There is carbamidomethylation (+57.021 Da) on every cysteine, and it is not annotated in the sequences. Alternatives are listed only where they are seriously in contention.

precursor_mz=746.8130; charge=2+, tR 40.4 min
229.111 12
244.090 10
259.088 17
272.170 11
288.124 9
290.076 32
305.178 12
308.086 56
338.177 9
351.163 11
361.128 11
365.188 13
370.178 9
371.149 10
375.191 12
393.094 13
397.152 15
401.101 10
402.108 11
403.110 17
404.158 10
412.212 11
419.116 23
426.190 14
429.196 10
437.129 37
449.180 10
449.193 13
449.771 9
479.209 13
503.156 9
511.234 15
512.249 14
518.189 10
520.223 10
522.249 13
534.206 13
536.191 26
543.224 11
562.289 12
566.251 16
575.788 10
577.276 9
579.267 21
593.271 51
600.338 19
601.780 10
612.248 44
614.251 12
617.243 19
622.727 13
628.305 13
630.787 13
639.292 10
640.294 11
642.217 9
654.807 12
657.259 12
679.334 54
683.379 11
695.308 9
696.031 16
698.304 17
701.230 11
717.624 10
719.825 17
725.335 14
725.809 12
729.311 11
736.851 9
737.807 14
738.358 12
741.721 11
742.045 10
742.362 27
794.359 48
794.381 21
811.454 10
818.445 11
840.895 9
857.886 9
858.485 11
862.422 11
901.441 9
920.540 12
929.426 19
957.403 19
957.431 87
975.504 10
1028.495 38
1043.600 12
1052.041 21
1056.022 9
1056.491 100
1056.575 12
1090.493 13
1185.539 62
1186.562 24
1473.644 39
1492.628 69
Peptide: GLEEHLDYVEEC, almost certain
Monoisotopic mass: 1491.6188 Da
Mass error: -4.9 ppm
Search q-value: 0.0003
Peptide ends: one end was not made by the enzyme
Residues the ladder does not order: G1-E4, E11-C12
Assignments:
1056.491 b9
957.431 b8
1185.539 b10
308.086 y2
679.334 b6
593.271 b10(2+)
794.359 b7
1028.495 a9
437.129 y3
290.076 y2-H2O
536.191 y4
419.116 y3-H2O
929.426 a8
566.251 b5
737.807 precursor-H2O(2+)
479.209 b8(2+)
429.196 b4
518.189 y4-H2O

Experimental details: Peptides were generated by digestion with trypsin.